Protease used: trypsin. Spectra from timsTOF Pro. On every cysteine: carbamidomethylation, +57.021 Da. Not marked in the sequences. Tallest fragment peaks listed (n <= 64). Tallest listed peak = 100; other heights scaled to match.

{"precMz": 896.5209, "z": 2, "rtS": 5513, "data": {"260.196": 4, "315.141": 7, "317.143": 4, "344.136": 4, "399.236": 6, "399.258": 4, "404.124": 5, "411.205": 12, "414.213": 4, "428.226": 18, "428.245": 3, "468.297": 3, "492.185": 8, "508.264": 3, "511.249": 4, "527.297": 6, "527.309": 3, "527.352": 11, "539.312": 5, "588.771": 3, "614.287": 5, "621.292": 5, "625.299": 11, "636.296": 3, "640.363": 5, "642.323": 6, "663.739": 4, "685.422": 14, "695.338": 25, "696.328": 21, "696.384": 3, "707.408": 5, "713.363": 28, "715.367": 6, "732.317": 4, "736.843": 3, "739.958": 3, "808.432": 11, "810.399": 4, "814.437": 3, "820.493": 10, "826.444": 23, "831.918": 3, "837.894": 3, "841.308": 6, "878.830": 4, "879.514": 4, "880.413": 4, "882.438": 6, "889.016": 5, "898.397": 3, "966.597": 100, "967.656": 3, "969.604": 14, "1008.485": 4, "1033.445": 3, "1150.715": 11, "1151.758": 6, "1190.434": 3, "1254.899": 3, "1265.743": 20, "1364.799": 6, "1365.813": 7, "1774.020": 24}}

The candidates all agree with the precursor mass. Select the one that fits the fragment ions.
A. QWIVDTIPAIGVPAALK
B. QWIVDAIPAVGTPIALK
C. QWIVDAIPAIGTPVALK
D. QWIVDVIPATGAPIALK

The answer is QWIVDAIPAIGTPVALK, option C. Count of matched b and y ions: 8 for A, 11 for B, 13 for C and 8 for D.

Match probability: 0.99
Assignments:
260.20  y2
315.14  b2
399.24  int. WIV
411.21  b3-NH3
428.23  b3
527.30  b4
527.35  y5
625.30  b5-NH3
642.32  b5
685.42  y7
695.34  b6-H2O
696.33  b6-NH3
713.36  b6
808.43  b7-H2O
826.44  b7
966.60  y10
1150.72  y12
1265.74  y13
1364.80  y14
1365.81  y14 13C